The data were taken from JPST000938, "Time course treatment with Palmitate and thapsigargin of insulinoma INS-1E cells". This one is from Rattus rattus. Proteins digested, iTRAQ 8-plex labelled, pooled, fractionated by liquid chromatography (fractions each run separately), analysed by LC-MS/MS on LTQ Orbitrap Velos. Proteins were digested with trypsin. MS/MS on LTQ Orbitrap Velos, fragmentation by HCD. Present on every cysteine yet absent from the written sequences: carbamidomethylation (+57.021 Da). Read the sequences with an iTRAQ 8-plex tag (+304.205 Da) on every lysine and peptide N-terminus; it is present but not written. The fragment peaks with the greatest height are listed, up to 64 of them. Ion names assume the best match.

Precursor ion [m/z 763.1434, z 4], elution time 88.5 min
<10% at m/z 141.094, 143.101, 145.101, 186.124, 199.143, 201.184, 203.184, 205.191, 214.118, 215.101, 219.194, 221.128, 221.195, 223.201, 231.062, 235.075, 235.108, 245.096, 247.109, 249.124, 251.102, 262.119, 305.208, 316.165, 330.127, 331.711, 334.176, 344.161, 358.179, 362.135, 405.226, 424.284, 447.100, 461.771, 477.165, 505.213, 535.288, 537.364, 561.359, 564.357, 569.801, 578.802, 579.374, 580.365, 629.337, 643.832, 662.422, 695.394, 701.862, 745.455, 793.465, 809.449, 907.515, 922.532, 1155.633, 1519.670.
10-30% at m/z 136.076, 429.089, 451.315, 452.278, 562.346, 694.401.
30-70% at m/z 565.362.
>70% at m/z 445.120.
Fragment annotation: 451.32 [y1], 579.37 [y2], 694.40 [y3], 793.47 [y4], 907.52 [y5], 1155.63 [y7], 452.28 [b1], 565.36 [b2], 809.45 [b4], 922.53 [b5], 561.36 [y2-18], 562.35 [y2-17], 569.80 [y7-17^2+], 745.46 [b4-64], 424.28 [a1], 537.36 [a2], 186.12 [NV-28 internal], 199.14 [VV internal], 214.12 [NV internal], 215.10 [VD internal], 221.13 [TF-28 internal], 231.06 [DD internal], 235.08 [M[Oxidation]S internal], 235.11 [SF internal], 245.10 [PM[Oxidation] internal], 249.12 [TF internal], 262.12 [FN internal], 316.17 [SFV-18 internal], 330.13 [VDD internal], 334.18 [SFV internal], 358.18 [LPM[Oxidation] internal], 505.21 [PM[Oxidation]LM[Oxidation] internal], 136.08 [imm. Y], 305.21 [intact tag], 695.39 [y3 isotope]
Proposed sequence: FLPM[Oxidation]LM[Oxidation]SFVVDDYTFNVDQK
Confidence: almost certain
Not ruled out: none close
PTMs: oxidation on M4 and oxidation on M6; Elemental formula: C126[13C]14H213N29[15N]2O40S2; Intensity explained: 55%; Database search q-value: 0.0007; Observed mass: 3048.544 Da; Residues whose order the peaks leave open: P3-M4, M6-Y13, T14-F15